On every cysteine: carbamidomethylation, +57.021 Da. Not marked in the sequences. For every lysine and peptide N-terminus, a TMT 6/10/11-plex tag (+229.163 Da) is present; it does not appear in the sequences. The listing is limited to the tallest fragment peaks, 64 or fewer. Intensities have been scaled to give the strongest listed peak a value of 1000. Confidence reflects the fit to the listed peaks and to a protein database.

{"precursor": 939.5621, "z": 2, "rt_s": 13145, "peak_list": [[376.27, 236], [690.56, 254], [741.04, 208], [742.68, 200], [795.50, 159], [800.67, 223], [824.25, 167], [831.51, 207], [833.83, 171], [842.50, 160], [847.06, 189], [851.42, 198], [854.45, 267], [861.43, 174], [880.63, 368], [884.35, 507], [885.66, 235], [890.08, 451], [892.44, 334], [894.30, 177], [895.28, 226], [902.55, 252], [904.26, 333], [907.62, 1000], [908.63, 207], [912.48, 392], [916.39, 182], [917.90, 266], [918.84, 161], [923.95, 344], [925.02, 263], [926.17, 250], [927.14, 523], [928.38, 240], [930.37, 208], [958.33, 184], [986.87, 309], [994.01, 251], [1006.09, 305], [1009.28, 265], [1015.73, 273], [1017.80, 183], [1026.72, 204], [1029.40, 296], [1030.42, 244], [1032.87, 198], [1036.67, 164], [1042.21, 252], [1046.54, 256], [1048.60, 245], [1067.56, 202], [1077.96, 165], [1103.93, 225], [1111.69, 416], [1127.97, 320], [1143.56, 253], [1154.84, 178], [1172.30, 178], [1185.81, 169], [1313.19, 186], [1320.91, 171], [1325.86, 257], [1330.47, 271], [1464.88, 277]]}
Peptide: AISGPFNVQFLVK - 0.30; else TNSAVEVVRFLGK - 0.15
More than one sequence is compatible with the scan.
Precursor neutral mass: 1877.110 Da
Ion assignments for the leading candidate:
376.27  y1
916.39  b7
1015.73  b8
1143.56  b9
1320.91  y9
1464.88  y11

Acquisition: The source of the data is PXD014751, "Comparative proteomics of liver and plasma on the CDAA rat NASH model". The sample was obtained from Rattus norvegicus. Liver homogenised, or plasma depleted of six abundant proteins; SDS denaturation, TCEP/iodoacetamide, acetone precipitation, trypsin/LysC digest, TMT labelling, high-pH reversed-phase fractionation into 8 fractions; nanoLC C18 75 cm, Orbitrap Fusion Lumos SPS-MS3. Recorded for this sample: strain: Han Wistar (RjHan:WI); time: 12 weeks on diet; diet: CDAA and CSAA animals mixed in one TMT plex. Digestion: trypsin. Note that the data were acquired on Orbitrap Fusion Lumos with CID fragmentation. Fragment masses are of low resolution, good to about 0.5 m/z.